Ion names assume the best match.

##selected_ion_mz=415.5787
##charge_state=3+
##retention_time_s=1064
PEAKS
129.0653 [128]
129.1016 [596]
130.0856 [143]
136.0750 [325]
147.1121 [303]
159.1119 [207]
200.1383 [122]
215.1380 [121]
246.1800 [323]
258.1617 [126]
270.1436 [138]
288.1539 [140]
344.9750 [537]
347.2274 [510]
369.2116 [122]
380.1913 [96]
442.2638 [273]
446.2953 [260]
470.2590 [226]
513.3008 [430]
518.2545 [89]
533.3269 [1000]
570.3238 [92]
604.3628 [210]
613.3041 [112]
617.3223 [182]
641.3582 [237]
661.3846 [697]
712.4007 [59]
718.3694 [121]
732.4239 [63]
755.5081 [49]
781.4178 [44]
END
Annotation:
- 533.3269: y5
- 661.3846: y7
- 129.1016: y1-H2O
- 347.2274: y3
- 513.3008: b5
- 246.1800: y2
- 147.1121: y1
- 442.2638: b4
- 446.2953: y4
- 641.3582: b7
- 604.3628: y6
- 130.0856: y1-NH3
- 288.1539: internal SVT
- 270.1436: internal SVT-H2O
- 129.0653: internal AG
- 258.1617: y5-H2O^2
- 200.1383: b2
- 215.1380: y4-NH3^2
- 732.4239: y8
- 712.4007: b8
- 781.4178: b9-H2O
Interpretation: AKLEAAGASVTVK, 99%
Taxon: Mycolicibacterium smegmatis

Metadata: The specimen is from Mycolicibacterium smegmatis. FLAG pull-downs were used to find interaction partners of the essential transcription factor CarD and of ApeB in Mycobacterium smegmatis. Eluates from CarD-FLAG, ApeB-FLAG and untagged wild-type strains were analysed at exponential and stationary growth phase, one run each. Sample conditions: material: cells; genotype: wild type (untagged); time: stationary phase (24 h); medium: Middlebrook 7H9 with 0.2% glycerol and 0.05% Tween 80; extract: anti-FLAG immunoprecipitation eluate. The peptides result from digestion with trypsin. The instrument was Orbitrap Fusion Lumos, and the fragmentation method was HCD.